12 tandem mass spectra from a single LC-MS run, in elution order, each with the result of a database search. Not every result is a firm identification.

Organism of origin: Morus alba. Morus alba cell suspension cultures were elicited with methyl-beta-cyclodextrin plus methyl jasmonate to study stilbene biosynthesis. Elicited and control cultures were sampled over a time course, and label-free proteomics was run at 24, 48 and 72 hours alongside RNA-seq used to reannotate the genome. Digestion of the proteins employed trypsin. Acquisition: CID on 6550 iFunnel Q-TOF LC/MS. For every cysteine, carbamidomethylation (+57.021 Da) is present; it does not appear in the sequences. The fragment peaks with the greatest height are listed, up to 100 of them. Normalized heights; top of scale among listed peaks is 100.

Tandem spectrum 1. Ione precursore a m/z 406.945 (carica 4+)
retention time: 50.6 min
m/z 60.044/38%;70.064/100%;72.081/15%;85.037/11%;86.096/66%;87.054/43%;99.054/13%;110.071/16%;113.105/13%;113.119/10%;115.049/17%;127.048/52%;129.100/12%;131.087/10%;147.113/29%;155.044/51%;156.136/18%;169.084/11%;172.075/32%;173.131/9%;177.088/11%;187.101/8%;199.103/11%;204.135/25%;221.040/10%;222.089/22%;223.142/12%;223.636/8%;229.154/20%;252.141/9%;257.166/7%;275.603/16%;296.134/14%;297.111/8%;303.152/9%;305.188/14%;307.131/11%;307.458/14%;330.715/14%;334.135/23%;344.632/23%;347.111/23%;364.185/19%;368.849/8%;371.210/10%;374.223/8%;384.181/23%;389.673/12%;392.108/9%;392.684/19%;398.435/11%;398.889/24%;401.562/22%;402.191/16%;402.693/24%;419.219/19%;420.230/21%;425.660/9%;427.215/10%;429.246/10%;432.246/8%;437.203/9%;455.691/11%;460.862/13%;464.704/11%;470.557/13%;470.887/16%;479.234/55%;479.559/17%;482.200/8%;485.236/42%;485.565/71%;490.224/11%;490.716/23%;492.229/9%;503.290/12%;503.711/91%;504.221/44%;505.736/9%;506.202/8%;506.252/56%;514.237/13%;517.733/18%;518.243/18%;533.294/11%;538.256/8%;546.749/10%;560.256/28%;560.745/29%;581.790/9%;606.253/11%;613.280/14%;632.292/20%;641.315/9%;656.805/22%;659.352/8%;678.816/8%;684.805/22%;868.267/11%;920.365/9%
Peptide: GNPTVEVDVGLSNGTK plus a calcium ion in place of two protons (+37.947 Da), site not determined, 90%
Ion assignments: 70.06: imm. P, 86.10: imm. L/I, 506.25: y5, 155.04: b2-NH3, 87.05: imm. N, 60.04: imm. S, 172.08: b2, 147.11: y1, 402.69: prec-NH3^4+, 392.68: y15^4+, 419.22: y4, 402.19: y4-NH3, 72.08: imm. V, 305.19: y3, 514.24: y10^2+, 464.70: y9^2+, 427.22: int PTVE, 505.74: y10-NH3^2+, 678.82: y13^2+

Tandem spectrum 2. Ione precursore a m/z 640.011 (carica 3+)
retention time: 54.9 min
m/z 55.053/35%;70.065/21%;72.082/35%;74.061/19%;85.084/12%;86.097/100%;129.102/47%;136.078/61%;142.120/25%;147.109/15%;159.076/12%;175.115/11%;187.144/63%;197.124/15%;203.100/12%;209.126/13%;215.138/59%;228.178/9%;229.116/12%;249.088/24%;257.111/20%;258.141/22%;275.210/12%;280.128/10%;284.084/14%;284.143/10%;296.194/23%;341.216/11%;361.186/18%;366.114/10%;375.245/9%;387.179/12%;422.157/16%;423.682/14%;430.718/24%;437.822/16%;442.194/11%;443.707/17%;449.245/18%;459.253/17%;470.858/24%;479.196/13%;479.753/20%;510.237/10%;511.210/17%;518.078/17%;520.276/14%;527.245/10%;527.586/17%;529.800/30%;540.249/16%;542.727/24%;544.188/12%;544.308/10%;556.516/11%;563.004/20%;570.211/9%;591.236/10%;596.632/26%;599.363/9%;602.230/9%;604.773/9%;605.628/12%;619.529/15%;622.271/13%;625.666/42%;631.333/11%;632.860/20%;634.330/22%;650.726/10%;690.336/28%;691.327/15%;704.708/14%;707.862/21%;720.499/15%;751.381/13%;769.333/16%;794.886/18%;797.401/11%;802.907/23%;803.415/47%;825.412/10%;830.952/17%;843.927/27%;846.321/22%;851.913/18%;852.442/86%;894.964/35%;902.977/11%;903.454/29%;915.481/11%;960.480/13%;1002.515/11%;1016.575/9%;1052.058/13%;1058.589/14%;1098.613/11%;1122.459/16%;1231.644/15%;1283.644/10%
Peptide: VTISK(+43.01)DDTVILDGAGDKK, 35% or none of these, 65%
Ion assignments: 86.10: imm. L/I, 803.42: y8, 129.10: y1-H2O, 72.08: imm. V, 903.45: b8, 690.34: y7, 296.19: b3-H2O, 802.91: y15^2+, 634.33: prec-NH3^3+, 74.06: y1^2+, 443.71: b8-NH3^2+, 1231.64: y12, 275.21: y2, 1098.61: y11-H2O, 1002.52: b9

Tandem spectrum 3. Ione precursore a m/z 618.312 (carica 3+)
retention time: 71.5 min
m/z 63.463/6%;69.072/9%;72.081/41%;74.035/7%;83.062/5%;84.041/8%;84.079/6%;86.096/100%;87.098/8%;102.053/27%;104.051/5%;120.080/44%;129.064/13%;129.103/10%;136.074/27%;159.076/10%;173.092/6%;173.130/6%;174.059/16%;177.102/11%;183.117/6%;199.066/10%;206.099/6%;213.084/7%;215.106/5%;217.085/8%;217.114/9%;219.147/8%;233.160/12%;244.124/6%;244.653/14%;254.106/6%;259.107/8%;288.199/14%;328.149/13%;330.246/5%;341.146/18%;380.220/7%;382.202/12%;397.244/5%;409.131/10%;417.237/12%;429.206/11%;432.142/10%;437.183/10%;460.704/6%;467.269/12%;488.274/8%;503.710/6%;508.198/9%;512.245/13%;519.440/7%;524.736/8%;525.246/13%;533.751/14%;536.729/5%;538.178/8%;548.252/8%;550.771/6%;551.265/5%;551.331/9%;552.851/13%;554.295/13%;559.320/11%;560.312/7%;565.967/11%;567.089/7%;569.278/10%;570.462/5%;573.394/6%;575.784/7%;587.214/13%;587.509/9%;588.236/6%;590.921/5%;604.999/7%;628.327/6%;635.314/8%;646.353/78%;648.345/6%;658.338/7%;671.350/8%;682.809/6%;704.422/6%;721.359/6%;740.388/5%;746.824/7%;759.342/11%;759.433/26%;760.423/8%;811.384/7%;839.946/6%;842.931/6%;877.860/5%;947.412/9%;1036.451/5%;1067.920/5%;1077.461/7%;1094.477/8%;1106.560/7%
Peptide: VFDK(+43.01)DQNGFISAAELR, 35% or none of these, 65%
Ion assignments: 86.10: imm. L/I, 646.35: y6, 120.08: imm. F, 72.08: imm. V, 102.05: imm. E, 759.43: y7, 288.20: y2, 417.24: y3, 559.32: y5, 759.34: b6-NH3, 437.18: b7-NH3^2+, 947.41: b8, 219.15: a2, 87.10: imm. L/I 13C, 1094.48: b9, 488.27: y4, 1077.46: b9-NH3, 380.22: y7^2+, 628.33: y6-H2O

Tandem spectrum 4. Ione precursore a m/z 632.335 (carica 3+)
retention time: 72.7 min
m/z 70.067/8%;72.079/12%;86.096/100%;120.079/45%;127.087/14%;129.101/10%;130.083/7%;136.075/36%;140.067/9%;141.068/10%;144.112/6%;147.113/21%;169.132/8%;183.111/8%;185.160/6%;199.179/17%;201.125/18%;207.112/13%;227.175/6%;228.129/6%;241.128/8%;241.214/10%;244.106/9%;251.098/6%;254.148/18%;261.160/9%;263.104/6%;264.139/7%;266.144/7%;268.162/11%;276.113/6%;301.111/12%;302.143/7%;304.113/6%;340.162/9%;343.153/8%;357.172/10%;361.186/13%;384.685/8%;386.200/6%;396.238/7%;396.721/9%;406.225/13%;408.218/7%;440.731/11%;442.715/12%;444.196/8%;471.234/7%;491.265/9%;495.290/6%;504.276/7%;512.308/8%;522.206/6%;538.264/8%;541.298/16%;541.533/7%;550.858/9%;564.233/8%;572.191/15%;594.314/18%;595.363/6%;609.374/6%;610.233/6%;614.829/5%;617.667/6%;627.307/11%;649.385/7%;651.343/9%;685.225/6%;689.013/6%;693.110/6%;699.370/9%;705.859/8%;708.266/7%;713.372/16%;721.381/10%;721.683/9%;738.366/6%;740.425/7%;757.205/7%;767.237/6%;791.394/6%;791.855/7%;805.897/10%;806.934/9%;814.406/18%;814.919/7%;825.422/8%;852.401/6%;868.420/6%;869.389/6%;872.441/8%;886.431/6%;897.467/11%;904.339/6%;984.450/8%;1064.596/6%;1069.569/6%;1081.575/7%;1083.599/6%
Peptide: IINEPTAASLAYGFEK(+43.01)K, 40% or none of these, 60%
Ion assignments: 86.10: imm. L/I, 120.08: imm. F, 136.08: imm. Y, 147.11: y1, 594.31: y4, 814.41: y6, 199.18: a2, 541.30: int PTAASL, 713.37: y13^2+, 897.47: b9, 129.10: y1-H2O, 721.38: b7-H2O, 651.34: y5, 70.07: imm. P, 1081.58: b11, 227.18: b2, 868.42: y7-NH3

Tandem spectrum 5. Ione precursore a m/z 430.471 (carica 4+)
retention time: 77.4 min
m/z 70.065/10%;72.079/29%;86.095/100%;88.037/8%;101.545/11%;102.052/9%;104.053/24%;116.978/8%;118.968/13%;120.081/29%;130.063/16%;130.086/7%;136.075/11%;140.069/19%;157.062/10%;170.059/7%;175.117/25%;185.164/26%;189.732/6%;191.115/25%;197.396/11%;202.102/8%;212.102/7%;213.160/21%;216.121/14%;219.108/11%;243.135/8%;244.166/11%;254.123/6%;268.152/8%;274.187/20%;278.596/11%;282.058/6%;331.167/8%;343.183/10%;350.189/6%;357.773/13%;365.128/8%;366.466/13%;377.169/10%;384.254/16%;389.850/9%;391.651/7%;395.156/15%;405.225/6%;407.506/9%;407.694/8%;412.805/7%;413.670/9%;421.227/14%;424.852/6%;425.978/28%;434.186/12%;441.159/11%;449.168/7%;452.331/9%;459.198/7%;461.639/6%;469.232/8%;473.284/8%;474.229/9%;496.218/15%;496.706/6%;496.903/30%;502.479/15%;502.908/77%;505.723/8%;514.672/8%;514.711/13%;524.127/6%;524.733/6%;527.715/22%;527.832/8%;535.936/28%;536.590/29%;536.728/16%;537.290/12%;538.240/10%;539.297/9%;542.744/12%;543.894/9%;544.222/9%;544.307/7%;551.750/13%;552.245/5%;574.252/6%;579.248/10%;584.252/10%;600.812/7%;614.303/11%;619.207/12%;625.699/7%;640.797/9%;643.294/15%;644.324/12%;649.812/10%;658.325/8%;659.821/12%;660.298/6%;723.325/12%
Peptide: no peptide assigned

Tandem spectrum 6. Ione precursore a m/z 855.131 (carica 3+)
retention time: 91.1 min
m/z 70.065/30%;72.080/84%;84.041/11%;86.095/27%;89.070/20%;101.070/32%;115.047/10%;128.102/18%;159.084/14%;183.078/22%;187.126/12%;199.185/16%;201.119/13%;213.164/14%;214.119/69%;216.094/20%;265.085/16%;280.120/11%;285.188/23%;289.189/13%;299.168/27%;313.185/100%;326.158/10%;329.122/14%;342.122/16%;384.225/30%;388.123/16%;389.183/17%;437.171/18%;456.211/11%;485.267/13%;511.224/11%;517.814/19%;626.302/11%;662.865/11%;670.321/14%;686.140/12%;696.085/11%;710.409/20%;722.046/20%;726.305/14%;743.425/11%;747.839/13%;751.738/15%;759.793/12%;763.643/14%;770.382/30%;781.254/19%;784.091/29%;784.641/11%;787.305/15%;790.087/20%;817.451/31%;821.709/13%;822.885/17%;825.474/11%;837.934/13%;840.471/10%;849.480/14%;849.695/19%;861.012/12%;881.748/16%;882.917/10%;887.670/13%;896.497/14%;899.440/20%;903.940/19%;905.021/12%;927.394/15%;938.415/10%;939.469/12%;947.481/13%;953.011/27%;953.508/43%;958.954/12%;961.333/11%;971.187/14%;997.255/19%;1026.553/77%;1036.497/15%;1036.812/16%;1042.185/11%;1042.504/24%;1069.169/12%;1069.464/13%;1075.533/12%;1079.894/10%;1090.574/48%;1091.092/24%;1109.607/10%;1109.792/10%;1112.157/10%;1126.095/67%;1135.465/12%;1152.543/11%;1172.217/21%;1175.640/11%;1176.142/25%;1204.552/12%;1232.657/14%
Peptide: (+43.01)-AVVAQFNADQLLTDRPHVSALVR, 35% or none of these, 65%
Ion assignments: 313.19: b3, 72.08: imm. V, 1026.55: y18^2+, 214.12: b2, 1126.10: y20^2+, 1090.57: y19^2+, 953.51: y17^2+ 13C, 101.07: imm. Q, 70.07: imm. P, 384.23: b4, 784.09: y21^3+, 953.01: y17^2+, 86.10: imm. L/I, 1176.14: y21^2+ 13C, 285.19: a3, 517.81: y9^2+, 1175.64: y21^2+

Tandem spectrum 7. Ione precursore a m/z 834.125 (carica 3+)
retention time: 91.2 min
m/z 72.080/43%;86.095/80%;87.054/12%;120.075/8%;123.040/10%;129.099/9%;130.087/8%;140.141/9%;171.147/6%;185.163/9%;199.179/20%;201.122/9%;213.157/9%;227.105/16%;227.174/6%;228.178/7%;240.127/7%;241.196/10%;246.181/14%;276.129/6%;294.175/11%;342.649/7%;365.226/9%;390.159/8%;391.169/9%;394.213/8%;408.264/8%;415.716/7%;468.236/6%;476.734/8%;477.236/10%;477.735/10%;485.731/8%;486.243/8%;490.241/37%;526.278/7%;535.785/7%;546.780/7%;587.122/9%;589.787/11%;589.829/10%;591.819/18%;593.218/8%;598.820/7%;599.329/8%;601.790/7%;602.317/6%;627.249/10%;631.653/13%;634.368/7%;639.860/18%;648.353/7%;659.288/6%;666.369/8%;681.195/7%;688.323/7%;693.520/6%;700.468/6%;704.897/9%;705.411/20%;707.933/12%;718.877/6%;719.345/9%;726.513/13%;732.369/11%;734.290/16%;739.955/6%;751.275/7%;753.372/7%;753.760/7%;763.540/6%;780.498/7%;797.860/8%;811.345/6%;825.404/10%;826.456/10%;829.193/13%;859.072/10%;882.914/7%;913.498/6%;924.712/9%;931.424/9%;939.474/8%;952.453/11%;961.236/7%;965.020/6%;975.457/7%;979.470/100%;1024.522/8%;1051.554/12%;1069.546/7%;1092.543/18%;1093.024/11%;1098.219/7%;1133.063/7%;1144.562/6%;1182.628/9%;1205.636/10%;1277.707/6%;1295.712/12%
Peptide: LIPATLK(+43.01)EGETVLLPEYGGTEVK, 35% or none of these, 65%
Ion assignments: 979.47: y9, 86.10: imm. L/I, 72.08: imm. V, 490.24: y9^2+, 199.18: a2, 1092.54: y10, 639.86: b12-NH3^2+, 246.18: y2, 1295.71: b12, 1205.64: y11, 589.83: b11-H2O^2+, 704.90: b13^2+, 130.09: y1-NH3, 780.50: b7, 753.37: y7, 546.78: y10^2+, 598.82: b11^2+, 648.35: b12^2+, 1277.71: b12-H2O, 227.17: b2

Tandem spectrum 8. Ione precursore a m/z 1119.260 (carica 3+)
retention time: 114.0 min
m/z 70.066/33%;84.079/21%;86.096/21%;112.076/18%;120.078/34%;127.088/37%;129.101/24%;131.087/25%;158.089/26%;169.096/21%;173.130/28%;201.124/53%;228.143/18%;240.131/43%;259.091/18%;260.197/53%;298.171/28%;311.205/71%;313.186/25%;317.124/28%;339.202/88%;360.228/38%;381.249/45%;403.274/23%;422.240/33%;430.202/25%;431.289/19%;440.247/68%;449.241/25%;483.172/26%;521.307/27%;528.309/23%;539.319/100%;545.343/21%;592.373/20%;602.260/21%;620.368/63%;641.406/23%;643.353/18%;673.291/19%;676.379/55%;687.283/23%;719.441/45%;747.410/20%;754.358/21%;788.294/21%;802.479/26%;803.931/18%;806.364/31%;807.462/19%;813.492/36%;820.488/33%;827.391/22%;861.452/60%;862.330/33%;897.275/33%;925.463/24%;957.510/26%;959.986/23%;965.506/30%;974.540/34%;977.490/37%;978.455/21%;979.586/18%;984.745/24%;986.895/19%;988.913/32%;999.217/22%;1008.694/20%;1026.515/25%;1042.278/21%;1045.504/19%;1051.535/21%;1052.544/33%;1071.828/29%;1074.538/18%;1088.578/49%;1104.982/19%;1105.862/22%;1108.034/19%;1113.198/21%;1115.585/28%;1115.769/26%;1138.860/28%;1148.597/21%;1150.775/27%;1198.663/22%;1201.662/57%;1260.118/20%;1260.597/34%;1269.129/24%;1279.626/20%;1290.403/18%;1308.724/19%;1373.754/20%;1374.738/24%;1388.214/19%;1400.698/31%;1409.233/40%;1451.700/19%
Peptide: TVPAAVPAIVFLSGGQSEEEATLNLNAMNK(+43.01)LK, 35% or none of these, 65%
Ion assignments: 539.32: b6, 339.20: int VPAA, 440.25: b5, 861.45: y7, 1201.66: y10, 676.38: y5, 260.20: y2, 201.12: b2, 1088.58: y9, 381.25: int VPAI, 240.13: int PAA, 1409.23: y26^2+, 360.23: int IVF, 974.54: y8, 120.08: imm. F, 70.07: imm. P, 1052.54: y30^3+, 422.24: b5-H2O, 820.49: b9, 1400.70: y26-NH3^2+, 317.12: int NAM, 298.17: b3, 173.13: a2, 521.31: b6-H2O, 802.48: b9-H2O, 957.51: y8-NH3, 129.10: y1-H2O, 528.31: y4-NH3, 545.34: y4, 86.10: imm. L/I, 84.08: imm. K-NH3, 1373.75: y12, 747.41: y6, 1260.12: y23-NH3^2+, 1045.50: y19^2+, 431.29: y3, 643.35: y11-NH3^2+

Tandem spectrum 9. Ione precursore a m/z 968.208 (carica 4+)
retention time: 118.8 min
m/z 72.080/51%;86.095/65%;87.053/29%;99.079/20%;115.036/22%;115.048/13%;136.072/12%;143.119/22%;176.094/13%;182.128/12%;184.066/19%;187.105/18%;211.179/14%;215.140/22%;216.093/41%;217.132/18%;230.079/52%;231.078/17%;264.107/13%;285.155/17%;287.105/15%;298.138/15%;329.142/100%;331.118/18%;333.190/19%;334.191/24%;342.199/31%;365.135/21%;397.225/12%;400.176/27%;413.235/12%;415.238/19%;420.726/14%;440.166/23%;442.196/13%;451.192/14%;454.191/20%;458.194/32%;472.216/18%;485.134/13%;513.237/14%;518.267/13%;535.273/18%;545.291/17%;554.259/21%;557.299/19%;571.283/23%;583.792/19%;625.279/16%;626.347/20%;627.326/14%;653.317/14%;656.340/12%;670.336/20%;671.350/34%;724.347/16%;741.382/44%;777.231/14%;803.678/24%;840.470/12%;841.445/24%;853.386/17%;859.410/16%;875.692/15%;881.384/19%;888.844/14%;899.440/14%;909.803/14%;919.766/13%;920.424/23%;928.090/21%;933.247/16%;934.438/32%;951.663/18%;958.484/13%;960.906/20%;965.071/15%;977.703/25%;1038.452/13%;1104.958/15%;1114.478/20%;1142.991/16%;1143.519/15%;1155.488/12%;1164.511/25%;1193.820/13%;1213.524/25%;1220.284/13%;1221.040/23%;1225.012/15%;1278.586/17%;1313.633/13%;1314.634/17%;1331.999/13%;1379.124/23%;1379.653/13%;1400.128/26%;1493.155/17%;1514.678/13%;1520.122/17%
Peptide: NDVELVAVNDPFITTDYMTYM(+15.99)FK(+43.01)FDSVHGQWK, 20% or NDVELVAVNDPFITTDYM(+15.99)TYMFK(+43.01)FDSVHGQWK, 10% or none of these, 70%
Ion assignments for the first candidate: 329.14: b3, 86.10: imm. L/I, 230.08: b2, 72.08: imm. V, 741.38: b7, 934.44: y22^3+, 458.19: b4, 1213.52: y19-H2O^2+, 841.45: y7, 571.28: b5, 554.26: b5-NH3, 670.34: b6, 333.19: y2, 1314.63: b12 13C, 285.16: int AVN, 724.35: b7-NH3, 653.32: b6-NH3, 518.27: y4, 1313.63: b12

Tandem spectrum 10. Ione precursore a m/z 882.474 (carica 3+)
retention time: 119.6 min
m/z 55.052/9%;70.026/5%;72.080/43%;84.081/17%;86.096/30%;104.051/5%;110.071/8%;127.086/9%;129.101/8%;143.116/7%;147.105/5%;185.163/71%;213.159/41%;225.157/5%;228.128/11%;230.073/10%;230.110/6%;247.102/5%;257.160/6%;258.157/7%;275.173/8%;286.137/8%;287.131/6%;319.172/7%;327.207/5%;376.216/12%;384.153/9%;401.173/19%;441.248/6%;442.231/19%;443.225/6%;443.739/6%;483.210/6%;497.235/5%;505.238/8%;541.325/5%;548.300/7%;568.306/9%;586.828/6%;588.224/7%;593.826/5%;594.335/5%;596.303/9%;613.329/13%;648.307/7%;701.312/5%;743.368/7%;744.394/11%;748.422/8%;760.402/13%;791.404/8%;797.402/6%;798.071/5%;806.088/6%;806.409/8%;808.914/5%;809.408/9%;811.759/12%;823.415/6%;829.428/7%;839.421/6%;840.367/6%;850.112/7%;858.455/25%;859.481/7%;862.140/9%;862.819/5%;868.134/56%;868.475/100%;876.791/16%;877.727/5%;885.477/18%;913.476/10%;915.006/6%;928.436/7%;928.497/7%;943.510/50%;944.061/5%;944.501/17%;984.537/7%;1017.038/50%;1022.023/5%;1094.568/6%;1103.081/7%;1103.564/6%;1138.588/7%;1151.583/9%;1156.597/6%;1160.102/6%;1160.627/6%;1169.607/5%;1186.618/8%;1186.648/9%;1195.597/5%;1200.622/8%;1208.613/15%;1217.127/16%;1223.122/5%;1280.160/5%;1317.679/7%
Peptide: VINDK(+43.01)FGIVEGLMTTVHSITATQK, 90%
Matched intensity: 51%; Bonds covered: 17 of 23
Ion assignments: 185.16: a2, 1017.04: y19^2+, 943.51: y18^2+, 72.08: imm. V, 213.16: b2, 86.10: imm. L/I, 858.46: y16^2+, 442.23: b4, 885.48: y8, 84.08: imm. K-NH3, 876.79: prec-NH3^3+, 1217.13: y22^2+, 1208.61: y22-NH3^2+, 613.33: b5, 760.40: b6, 376.22: y3, 744.39: y14^2+, 913.48: b8-NH3, 1151.58: y21-NH3^2+, 1186.65: y11, 809.41: y15^2+ 13C, 596.30: b5-NH3, 748.42: y7, 129.10: y1-H2O, 275.17: y2, 110.07: imm. H, 548.30: y5, 984.54: y9, 1317.68: y12, 743.37: b6-NH3, 915.01: y17^2+, 257.16: y2-H2O, 1160.10: y21^2+, 808.91: y15^2+, 593.83: y11^2+, 104.05: imm. M, 327.21: b3, 1169.61: y11-NH3

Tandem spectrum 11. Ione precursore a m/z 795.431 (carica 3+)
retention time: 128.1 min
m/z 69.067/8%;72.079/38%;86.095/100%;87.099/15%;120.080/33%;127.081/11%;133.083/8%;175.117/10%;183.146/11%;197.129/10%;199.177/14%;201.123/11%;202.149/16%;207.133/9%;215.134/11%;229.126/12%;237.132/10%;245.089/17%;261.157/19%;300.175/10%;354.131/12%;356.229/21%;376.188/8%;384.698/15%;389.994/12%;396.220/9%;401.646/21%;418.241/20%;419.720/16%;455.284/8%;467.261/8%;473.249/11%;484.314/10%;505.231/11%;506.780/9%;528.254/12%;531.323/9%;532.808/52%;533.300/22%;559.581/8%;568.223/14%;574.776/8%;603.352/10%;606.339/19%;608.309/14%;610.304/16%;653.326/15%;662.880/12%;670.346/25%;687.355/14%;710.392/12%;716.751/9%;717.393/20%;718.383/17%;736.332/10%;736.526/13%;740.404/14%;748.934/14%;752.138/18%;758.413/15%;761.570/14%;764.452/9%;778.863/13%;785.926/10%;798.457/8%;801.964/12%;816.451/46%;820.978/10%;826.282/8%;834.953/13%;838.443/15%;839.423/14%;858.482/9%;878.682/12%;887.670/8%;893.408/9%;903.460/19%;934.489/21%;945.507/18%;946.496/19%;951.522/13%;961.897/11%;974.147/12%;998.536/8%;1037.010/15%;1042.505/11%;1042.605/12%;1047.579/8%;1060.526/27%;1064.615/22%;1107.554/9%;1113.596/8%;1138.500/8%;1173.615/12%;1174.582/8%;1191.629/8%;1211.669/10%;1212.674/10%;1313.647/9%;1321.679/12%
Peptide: (+43.01)-LAKENAPAIIFIDEVDAIATAR, 70% or LAK(+43.01)ENAPAIIFIDEVDAIATAR, 10% or none of these, 20%
Ion assignments for the first candidate: 86.10: imm. L/I, 532.81: b10^2+, 816.45: y8, 72.08: imm. V, 120.08: imm. F, 1060.53: y10, 670.35: b6, 1064.62: b10, 356.23: b3, 934.49: b9-NH3, 717.39: y7, 418.24: y4, 261.16: int IF, 606.34: b11^2+, 945.51: y9, 419.72: b8^2+, 653.33: b6-NH3, 87.10: imm. L/I 13C, 838.44: b8, 951.52: b9, 229.13: y2-NH3, 1173.62: y11, 662.88: b12^2+, 473.25: y9^2+, 1042.51: y10-H2O, 505.23: int FIDE, 175.12: y1, 1212.67: b11 13C, 1211.67: b11, 531.32: y5, 376.19: int FID, 798.46: y8-H2O, 467.26: b4-H2O, 1047.58: b10-NH3

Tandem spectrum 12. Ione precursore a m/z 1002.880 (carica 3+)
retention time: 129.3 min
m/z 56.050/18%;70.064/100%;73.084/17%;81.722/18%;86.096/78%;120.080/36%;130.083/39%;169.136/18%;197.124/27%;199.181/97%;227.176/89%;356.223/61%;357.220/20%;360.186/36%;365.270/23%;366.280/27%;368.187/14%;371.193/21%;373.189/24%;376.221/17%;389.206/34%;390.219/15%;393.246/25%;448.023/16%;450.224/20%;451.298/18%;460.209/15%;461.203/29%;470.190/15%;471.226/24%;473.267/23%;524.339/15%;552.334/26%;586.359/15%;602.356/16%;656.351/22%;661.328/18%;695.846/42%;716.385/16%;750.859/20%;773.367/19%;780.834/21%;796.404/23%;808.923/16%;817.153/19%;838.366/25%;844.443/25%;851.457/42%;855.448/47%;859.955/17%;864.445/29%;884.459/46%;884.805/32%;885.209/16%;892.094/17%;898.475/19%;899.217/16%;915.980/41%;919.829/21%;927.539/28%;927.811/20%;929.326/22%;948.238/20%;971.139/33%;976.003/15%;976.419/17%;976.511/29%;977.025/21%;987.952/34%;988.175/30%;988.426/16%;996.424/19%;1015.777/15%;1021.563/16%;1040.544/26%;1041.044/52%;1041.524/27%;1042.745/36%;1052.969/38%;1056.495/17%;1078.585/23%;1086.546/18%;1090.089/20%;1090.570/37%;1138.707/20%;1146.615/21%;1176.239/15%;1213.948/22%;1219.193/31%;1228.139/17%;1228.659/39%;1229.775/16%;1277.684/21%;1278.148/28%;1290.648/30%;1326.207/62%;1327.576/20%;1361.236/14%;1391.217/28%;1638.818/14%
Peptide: LLEPVYLVEIQAPEQALGGIYSVLNQK and a sodium ion in place of a proton (+21.982 Da), position not fixed by the fragments, 40% or none of these, 60%
Ion assignments: 70.06: imm. P, 199.18: a2, 227.18: b2, 86.10: imm. L/I, 1326.21: y24^2+, 356.22: b3, 1041.04: y19^2+ 13C, 851.46: y7, 927.54: b8, 552.33: b5, 1040.54: y19^2+, 844.44: y16^2+, 1078.59: b9, 1146.62: y21^2+, 1277.68: y23^2+, 1090.09: y20^2+, 1228.14: y22^2+, 376.22: int VYL, 808.92: y15^2+, 1021.56: y9